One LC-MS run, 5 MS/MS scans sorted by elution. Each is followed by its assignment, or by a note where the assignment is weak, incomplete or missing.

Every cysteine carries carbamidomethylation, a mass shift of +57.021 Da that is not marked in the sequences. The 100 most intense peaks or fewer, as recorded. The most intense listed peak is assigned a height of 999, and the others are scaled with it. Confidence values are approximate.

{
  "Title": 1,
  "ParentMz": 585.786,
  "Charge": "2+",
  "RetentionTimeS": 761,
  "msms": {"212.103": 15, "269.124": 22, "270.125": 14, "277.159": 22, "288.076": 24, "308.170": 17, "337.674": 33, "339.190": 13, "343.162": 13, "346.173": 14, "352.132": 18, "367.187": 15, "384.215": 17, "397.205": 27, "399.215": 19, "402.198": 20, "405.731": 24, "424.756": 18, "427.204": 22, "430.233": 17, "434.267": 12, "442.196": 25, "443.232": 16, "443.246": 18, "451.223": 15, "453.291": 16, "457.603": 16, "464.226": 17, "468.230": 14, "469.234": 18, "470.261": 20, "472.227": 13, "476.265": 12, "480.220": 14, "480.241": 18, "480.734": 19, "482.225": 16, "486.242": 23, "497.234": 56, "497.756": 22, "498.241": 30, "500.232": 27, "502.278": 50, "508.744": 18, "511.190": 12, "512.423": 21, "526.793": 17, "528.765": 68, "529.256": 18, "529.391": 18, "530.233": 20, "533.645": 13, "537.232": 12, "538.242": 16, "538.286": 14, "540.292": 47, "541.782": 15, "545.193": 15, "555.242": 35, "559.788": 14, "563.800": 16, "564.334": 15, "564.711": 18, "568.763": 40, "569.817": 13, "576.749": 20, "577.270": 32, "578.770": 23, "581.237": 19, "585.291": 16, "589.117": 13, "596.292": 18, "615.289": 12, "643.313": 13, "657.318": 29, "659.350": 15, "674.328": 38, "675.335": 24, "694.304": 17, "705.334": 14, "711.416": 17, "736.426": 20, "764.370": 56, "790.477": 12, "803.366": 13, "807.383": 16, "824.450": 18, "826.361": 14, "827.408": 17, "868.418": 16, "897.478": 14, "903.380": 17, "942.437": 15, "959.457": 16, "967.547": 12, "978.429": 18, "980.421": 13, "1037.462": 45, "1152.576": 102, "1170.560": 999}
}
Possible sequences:
1. NPGLDGDGNRR (prob. 0.45)
2. NPGIDGDGNRR (prob. 0.45)
Leucine and isoleucine cannot be told apart here.
Ion assignments (best match):
mz,ion
1170.560,precursor
528.765,y10++
497.234,b5
502.278,y4
674.328,y6
337.674,y6++
577.270,precursor-NH3++
498.241,b5 M+1
657.318,y6-NH3
675.335,y6 M+1
269.124,b3
480.241,y9++
978.429,b10-H2O
959.457,y9
942.437,y9-NH3
212.103,b2
537.232,b6-NH3

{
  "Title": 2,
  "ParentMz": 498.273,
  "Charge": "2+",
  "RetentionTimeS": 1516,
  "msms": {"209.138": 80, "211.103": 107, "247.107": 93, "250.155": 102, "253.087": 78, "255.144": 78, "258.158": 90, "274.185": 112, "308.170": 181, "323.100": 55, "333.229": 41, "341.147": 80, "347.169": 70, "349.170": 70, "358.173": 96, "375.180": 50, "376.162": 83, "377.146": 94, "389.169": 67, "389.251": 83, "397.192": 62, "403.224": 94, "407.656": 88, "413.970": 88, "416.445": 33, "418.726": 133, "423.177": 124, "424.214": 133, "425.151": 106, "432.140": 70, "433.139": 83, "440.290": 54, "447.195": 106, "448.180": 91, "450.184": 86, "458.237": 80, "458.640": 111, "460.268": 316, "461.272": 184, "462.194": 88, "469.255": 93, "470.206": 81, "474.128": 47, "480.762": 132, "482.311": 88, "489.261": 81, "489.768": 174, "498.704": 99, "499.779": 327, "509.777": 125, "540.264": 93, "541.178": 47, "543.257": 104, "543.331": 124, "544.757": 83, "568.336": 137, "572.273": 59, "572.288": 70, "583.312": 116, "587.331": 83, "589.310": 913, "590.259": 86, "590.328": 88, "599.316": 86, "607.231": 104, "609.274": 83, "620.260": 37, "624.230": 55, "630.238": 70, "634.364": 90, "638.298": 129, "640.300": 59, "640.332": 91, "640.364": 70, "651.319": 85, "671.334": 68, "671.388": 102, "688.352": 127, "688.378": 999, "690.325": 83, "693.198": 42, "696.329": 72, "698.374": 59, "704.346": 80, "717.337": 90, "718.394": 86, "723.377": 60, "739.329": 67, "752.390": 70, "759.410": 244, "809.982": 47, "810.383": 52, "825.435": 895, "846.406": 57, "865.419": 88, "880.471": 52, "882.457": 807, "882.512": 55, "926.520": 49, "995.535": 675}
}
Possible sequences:
1. IGHVEWVR (prob. 0.99)
Cleavages seen: 6 of 7; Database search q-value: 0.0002; Protein's organism: Caulobacter vibrioides
Ion assignments:
mz,ion
688.378,y5
589.310,y4
825.435,y6
882.457,y7
995.535,precursor
460.268,y3
461.272,y3 M+1
308.170,b3
274.185,y2
704.346,b6-H2O
572.288,y4-NH3

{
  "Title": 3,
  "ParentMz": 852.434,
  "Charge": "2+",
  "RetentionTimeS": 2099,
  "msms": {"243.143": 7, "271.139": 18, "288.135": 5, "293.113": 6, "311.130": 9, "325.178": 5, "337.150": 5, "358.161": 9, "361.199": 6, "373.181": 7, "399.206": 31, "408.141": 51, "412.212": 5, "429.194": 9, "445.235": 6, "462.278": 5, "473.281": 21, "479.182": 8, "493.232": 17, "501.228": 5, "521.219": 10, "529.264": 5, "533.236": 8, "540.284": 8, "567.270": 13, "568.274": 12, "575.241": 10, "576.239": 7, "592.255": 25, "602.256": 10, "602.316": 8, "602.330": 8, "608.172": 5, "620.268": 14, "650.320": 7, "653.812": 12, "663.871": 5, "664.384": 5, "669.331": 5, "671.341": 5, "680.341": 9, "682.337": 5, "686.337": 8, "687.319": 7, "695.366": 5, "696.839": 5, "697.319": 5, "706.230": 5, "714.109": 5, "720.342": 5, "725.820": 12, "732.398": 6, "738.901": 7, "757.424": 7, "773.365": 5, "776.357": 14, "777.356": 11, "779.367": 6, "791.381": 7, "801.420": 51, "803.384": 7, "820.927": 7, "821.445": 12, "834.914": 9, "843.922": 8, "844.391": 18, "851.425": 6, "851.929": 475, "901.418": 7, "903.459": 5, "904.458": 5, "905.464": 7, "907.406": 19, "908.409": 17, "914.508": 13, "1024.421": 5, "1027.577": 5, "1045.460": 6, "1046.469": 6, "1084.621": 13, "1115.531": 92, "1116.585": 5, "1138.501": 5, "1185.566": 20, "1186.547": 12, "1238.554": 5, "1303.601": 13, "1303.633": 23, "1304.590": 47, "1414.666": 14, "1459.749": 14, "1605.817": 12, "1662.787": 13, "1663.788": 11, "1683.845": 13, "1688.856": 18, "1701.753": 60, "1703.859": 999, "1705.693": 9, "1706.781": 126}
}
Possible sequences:
1. VSGAAM[Oxidation]SGLLAQELQGR (prob. 0.90)
Cleavages seen: 8 of 16; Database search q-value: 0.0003; Protein's organism: Caulobacter vibrioides
Ion assignments:
mz,ion
801.420,y7
473.281,y4
620.268,b7
1084.621,y10
914.508,y8
602.256,b7-H2O
533.236,b6
843.922,precursor-NH3++
602.330,y5
904.458,b10 M+1
903.459,b10
695.366,y13++
1027.577,y9

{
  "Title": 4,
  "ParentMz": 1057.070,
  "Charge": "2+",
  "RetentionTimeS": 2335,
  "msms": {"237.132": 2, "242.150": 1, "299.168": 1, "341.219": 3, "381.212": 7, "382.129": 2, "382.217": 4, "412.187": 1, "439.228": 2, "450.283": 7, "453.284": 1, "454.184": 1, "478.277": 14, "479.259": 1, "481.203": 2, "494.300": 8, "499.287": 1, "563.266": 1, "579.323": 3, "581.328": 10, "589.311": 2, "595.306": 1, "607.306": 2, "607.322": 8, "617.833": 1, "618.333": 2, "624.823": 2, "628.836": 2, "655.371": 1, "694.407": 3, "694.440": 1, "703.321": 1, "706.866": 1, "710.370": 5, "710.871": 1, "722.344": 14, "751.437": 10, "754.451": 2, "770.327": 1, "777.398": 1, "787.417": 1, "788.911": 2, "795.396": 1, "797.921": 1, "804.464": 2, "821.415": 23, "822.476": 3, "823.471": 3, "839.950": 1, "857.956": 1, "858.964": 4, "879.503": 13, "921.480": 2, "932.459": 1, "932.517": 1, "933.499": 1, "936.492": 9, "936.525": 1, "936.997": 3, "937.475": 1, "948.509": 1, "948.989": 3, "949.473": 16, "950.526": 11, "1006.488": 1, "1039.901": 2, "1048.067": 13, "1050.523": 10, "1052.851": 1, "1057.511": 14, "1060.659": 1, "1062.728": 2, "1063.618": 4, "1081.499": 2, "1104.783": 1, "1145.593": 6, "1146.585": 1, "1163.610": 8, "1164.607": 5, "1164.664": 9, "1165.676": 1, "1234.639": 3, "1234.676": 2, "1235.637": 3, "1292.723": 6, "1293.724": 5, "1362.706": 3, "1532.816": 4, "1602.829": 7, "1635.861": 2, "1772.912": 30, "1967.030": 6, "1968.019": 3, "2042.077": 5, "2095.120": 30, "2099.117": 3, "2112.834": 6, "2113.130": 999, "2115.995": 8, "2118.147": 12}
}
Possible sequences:
1. AGLVHEDVQTIAGAGLSLYAK (prob. 0.90)
Cleavages seen: 18 of 20; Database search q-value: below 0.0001; Protein's organism: Caulobacter vibrioides
Ion assignments:
mz,ion
2113.130,precursor
1772.912,y17
821.415,b8
949.473,b9
722.344,b7
478.277,b5
879.503,y9
1048.067,precursor-H2O++
950.526,y10
581.328,y5
1050.523,b10
751.437,y7
1164.664,y12
936.492,y18++
494.300,y4
1163.610,b11
607.322,b6
450.283,a5
1602.829,b17-NH3
381.212,y3
1145.593,b11-H2O
1967.030,b20
1292.723,y13
2042.077,y20
1164.607,b11 M+1
710.370,b15++
1293.724,y13 M+1
1063.618,y11
1532.816,b16
936.997,y18++ M+1
1362.706,b14
579.323,a6
694.407,y6
1234.639,b12
1235.637,b12 M+1
822.476,y8
1968.019,b20 M+1
341.219,b4
921.480,a9
1635.861,y16
589.311,b6-H2O
804.464,y8-H2O
857.956,b18-H2O++
1165.676,y12 M+1
242.150,b3
710.871,b15++ M+1
933.499,y10-NH3
932.517,y10-H2O

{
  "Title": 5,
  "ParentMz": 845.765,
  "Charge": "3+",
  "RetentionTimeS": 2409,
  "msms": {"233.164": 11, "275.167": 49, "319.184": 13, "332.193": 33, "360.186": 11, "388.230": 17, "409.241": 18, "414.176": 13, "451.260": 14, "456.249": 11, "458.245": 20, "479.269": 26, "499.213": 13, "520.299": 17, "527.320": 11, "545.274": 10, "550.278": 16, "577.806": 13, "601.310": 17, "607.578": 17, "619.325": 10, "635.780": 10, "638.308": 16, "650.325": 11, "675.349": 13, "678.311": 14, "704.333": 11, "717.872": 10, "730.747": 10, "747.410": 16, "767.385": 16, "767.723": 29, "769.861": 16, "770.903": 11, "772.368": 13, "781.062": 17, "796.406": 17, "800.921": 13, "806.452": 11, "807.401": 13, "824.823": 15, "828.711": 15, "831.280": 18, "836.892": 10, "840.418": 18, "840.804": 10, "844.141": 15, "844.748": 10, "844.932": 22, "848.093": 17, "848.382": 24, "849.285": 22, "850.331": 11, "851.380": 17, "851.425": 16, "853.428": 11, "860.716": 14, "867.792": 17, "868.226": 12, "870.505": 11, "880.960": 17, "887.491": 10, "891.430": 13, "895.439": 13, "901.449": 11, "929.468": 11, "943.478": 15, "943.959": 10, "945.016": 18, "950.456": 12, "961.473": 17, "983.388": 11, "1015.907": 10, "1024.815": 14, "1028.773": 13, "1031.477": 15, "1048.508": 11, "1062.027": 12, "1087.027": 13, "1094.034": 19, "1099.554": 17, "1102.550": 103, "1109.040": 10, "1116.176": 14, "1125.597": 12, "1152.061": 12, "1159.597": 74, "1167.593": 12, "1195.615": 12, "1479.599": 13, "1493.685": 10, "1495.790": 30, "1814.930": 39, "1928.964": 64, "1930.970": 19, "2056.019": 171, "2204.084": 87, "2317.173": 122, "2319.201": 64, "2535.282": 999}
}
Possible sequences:
1. FALFQNIYRPGESQHLDMIAGK (prob. 0.90)
Cleavages seen: 9 of 21; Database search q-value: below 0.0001; Protein's organism: Caulobacter vibrioides
Ion assignments:
mz,ion
2535.282,precursor
2317.173,y20
1102.550,y19++
2204.084,y19
1928.964,y17
275.167,y3
1814.930,y16
332.193,b3
479.269,b4
1094.034,y19-NH3++
1099.554,y10
747.410,y7
851.425,y15++
550.278,y10++
499.213,internal-PGESQ
704.333,b6-NH3

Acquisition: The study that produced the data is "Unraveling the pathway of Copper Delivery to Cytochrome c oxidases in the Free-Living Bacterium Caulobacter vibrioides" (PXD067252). The sample derives from Caulobacter vibrioides NA1000. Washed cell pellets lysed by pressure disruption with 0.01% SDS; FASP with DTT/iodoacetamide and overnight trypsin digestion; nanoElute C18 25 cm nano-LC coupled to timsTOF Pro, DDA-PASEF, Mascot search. Sample conditions: strain: NA1000; material: whole cells. Digestion: trypsin. Analysis was carried out on timsTOF Pro.